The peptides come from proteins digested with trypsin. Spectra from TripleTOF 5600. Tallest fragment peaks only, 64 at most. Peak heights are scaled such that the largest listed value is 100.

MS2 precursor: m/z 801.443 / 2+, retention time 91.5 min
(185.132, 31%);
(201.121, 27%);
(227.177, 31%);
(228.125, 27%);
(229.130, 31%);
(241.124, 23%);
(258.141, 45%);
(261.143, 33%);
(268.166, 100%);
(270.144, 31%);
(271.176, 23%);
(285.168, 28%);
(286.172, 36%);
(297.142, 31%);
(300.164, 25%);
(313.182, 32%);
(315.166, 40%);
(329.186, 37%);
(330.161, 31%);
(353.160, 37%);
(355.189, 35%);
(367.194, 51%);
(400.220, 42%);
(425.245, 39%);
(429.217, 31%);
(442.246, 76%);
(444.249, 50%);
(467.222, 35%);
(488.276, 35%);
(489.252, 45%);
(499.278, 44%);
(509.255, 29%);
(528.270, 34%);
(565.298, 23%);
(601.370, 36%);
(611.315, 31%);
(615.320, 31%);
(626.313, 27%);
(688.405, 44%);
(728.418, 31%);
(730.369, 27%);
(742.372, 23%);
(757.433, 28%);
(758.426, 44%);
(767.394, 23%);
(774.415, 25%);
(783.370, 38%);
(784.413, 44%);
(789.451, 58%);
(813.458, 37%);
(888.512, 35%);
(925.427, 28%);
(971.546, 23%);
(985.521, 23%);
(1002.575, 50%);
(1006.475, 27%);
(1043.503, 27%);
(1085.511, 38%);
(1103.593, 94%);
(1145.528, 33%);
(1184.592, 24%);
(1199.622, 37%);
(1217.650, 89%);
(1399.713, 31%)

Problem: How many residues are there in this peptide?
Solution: Number of residues: 15.

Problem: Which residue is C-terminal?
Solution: Lysine [K].

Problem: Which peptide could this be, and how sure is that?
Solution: ALTVNTNVTSLNVQK (very high, 99%)

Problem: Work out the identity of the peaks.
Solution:
258.141 y2-NH3+
268.166 b3-H2O+
286.172 b3+
315.166 internal TVN
488.276 y4+
499.278 b5+
601.370 y5+
688.405 y6+
789.451 y7+
813.458 b8+
888.512 y8+
985.521 y9-NH3+
1002.575 y9+
1103.593 y10+
1199.622 y11-H2O+
1217.650 y11+

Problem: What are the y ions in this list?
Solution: y4, y5, y6, y7, y8, y9, y10 and y11.

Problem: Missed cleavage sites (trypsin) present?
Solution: No missed cleavages.